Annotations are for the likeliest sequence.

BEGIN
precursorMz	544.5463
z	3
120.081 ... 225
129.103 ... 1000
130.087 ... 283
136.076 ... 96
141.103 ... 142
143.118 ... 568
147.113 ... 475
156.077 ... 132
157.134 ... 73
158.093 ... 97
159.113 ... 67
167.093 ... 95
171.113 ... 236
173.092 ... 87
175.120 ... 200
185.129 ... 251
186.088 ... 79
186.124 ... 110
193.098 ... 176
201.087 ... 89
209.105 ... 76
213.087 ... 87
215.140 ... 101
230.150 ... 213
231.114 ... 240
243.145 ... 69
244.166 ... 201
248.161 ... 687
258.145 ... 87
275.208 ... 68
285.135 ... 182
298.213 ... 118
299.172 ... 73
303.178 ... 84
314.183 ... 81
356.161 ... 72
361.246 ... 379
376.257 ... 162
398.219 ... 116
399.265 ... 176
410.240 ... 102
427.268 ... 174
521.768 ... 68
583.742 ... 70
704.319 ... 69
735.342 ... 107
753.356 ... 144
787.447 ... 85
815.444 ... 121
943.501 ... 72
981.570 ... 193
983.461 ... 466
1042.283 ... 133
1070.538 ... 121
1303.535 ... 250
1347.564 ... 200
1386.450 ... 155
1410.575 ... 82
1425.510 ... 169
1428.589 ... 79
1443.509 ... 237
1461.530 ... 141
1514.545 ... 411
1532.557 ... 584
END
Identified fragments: 129.103 is y1-H2O; 1532.557 is y13; 143.118 is a2; 147.113 is y1; 1514.545 is y13-H2O; 130.087 is y1-NH3; 1443.509 is y12-H2O; 171.113 is b2; 376.257 is y3; 1461.530 is y12; 1042.283 is b9; 275.208 is y2
Leading candidate: VAEDDEDDDVDTKK with a calcium ion in place of two protons (+37.947 Da) (unlocalised) (confidence 0.40)
Neutral mass: 1630.617 Da

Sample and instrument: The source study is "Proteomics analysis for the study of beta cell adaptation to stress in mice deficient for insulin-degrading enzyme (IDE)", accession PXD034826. The biological material was derived from Mus musculus. Experimental condition: strain: NOD; material: pancreatic islets. For digestion, trypsin was used. MS used: timsTOF. These are deconvoluted peaks, so an ion of higher charge, the precursor included, can appear at its 1+ m/z.